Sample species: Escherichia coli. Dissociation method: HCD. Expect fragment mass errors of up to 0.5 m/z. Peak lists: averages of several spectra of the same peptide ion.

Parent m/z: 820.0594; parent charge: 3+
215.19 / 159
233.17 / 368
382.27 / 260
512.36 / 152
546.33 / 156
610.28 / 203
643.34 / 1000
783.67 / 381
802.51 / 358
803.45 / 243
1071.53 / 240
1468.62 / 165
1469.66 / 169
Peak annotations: 546.33 y4+; 643.34 y5+; 1071.53 y9+; 1468.62 y12+; 783.67 y13++; 382.27 b3+; 1469.66 y12+ isotope
Proposed sequence: MSYTLPSLPYAYDALEPHFDK [strong]
PTMs: none; Share of listed intensity explained: 62%; Bonds covered: 6 of 20; Protein match: Superoxide dismutase [Mn] (sodA, P00448); Location: 1-21; Protein's organism: Escherichia coli